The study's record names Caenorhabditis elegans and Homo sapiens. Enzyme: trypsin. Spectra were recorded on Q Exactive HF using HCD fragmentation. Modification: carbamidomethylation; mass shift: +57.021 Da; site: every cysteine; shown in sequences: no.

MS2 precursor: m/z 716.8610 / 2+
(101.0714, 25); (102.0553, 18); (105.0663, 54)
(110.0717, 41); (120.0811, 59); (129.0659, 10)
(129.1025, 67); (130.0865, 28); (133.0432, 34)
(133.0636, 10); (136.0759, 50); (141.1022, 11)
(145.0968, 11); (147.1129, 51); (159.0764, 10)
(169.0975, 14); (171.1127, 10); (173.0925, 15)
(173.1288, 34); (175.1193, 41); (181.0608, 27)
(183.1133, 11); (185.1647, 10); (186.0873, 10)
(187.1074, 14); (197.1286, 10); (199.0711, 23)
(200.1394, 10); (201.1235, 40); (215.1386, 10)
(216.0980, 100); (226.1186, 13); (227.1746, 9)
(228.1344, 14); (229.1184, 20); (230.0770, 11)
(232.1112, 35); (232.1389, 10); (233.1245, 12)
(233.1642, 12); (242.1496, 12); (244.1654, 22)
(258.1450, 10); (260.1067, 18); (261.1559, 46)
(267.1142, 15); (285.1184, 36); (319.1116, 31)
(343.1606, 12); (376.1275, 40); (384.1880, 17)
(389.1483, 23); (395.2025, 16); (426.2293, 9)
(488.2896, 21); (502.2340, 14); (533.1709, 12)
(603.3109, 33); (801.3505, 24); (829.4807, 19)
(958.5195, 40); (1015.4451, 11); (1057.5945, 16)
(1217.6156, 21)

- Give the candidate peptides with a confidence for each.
  1) SQCVELIDNINK, almost certain, 99%

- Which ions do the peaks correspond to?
  101.0714	imm Q
102.0553	imm E
129.1025	y1-H2O
130.0865	y1-NH3
133.0432	imm C(cam)
147.1129	y1
199.0711	b2-NH3
216.0980	b2
261.1559	y2
343.1606	int IDN
376.1275	b3
389.1483	int CVE
488.2896	y4
502.2340	int CVEL
603.3109	y5
829.4807	y7
958.5195	y8
1057.5945	y9
1217.6156	y10

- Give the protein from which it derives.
  Condensin complex subunit 1 (dpy-28, Q9U2M1, Caenorhabditis elegans), residues 1393 to 1404.

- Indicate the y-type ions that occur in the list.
  y1, y2, y4, y5, y7, y8, y9 and y10.